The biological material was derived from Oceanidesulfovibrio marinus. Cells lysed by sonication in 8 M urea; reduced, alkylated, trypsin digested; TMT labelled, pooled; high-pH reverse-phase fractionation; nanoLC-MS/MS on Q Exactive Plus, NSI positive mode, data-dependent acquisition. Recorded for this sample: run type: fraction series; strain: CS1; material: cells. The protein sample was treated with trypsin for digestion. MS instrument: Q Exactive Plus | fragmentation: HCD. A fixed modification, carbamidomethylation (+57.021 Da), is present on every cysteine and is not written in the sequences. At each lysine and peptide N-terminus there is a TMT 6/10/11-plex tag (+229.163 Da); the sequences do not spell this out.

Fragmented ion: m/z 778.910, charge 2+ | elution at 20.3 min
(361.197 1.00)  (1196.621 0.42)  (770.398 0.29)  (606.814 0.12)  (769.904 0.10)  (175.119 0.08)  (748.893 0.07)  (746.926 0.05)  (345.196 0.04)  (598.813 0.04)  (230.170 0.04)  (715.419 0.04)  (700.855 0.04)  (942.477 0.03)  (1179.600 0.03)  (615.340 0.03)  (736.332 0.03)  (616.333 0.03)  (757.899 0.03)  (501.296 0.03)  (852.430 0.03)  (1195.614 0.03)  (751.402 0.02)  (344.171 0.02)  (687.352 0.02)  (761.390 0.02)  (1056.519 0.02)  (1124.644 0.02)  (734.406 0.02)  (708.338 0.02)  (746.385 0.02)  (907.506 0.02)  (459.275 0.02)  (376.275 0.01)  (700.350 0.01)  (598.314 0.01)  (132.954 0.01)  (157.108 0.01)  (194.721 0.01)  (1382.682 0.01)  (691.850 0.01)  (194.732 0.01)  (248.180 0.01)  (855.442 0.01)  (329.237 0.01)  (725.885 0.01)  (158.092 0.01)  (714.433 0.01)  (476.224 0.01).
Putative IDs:
- DRNPGALQDWR	99%
Mods: only the fixed ones | Chemical formula: C64[13C]4H106N21[15N]O20 | Intensity explained: 79% | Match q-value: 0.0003 | Protein match: 4-alpha-glucanotransferase (malQ, A0A6P1ZBY7) | Order not shown by the fragments: P4-Q8
Fragment assignments:
(361.197 1.00)[y2]  (1196.621 0.42)[b9]  (770.398 0.29)[precursor-NH3^2+]  (606.814 0.12)[y10^2+]  (769.904 0.10)[precursor-H2O^2+]  (175.119 0.08)[y1]  (748.893 0.07)[?]  (746.926 0.05)[?]  (345.196 0.04)[b1]  (598.813 0.04)[b9^2+]  (230.170 0.04)[whole tag]  (715.419 0.04)[?]  (700.855 0.04)[?]  (942.477 0.03)[y8]  (1179.600 0.03)[b9-NH3]  (615.340 0.03)[b3]  (736.332 0.03)[?]  (616.333 0.03)[?]  (757.899 0.03)[?]  (501.296 0.03)[b2]  (852.430 0.03)[?]  (1195.614 0.03)[?]  (751.402 0.02)[b5-H2O]  (344.171 0.02)[y2-NH3]  (687.352 0.02)[?]  (761.390 0.02)[?]  (1056.519 0.02)[y9]  (1124.644 0.02)[?]  (734.406 0.02)[?]  (708.338 0.02)[?]  (746.385 0.02)[?]  (907.506 0.02)[?]  (459.275 0.02)[?]  (376.275 0.01)[?]  (700.350 0.01)[?]  (598.314 0.01)[b3-NH3]  (132.954 0.01)[?]  (157.108 0.01)[y1-H2O]  (194.721 0.01)[?]  (1382.682 0.01)[?]  (691.850 0.01)[b10^2+]  (194.732 0.01)[?]  (248.180 0.01)[?]  (855.442 0.01)[?]  (329.237 0.01)[?]  (725.885 0.01)[?]  (158.092 0.01)[y1-NH3]  (714.433 0.01)[?]  (476.224 0.01)[y3].